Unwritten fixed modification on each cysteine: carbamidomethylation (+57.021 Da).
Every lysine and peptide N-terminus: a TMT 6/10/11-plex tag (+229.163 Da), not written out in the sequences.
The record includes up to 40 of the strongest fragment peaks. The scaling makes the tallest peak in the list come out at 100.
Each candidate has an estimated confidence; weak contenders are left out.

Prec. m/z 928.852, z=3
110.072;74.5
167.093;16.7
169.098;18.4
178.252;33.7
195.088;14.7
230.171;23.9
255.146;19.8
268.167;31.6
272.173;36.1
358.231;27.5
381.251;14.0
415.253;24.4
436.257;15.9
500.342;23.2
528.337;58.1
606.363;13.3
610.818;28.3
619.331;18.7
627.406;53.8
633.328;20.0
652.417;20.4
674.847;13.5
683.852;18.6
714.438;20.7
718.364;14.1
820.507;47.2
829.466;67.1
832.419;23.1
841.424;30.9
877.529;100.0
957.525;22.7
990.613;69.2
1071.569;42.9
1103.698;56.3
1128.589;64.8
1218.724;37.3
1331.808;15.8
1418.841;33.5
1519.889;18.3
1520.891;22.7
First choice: QGIVSDQNGHTSLDILGPAPAVIPR
How sure: 0.99
Other contenders: none in contention
Molecular formula: C119[13C]4H203N34[15N]O38 | Calculated mass: 2783.5133 Da | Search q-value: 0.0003
Identified fragments:
m/z 272.17: y(2)+
m/z 652.42: y(6)+
m/z 820.51: y(8)+
m/z 877.53: y(9)+
m/z 990.61: y(10)+
m/z 1103.70: y(11)+
m/z 1218.72: y(12)+
m/z 1331.81: y(13)+
m/z 1418.84: y(14)+
m/z 1519.89: y(15)+
m/z 358.23: b(1)+
m/z 415.25: b(2)+
m/z 528.34: b(3)+
m/z 627.41: b(4)+
m/z 714.44: b(5)+
m/z 829.47: b(6)+
m/z 957.53: b(7)+
m/z 1071.57: b(8)+
m/z 1128.59: b(9)+
m/z 633.33: b(10)++
m/z 683.85: b(11)++
m/z 841.42: b(14)++
m/z 255.15: y(2)-NH3+
m/z 674.85: b(11)-H2O++
m/z 718.36: b(12)-H2O++
m/z 832.42: b(14)-H2O++
m/z 500.34: a(3)+
m/z 167.09: int GH-CO
m/z 169.10: int PA
m/z 195.09: int GH
m/z 268.17: int LGP
m/z 381.25: int ILGP
m/z 436.26: int PAPAV
m/z 110.07: H immonium
m/z 230.17: whole tag
m/z 1520.89: y(15)+ M+1

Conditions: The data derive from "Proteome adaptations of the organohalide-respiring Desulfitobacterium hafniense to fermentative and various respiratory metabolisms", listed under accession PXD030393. The sample derives from Desulfitobacterium hafniense DCB-2. Desulfitobacterium hafniense strain DCB-2 was grown in six conditions (pyruvate fermentation and five respiratory combinations of electron donors: pyruvate, lactate, H2; and acceptors: fumarate, the organohalide 3-chloro-4-hydroxyphenylacetate) to identify proteins linked to each energy metabolism. Triplicate cultures (18 samples) were split over two TMT10plex sets with a pooled bridge channel, each set fractionated into 12 OFF-Gel fractions. Conditions of this sample: strain: DCB-2; material: cells; extract: OFF-Gel peptide fraction; fraction: 05. The digesting enzyme was trypsin. Instrument and fragmentation method: Orbitrap Fusion Lumos, HCD.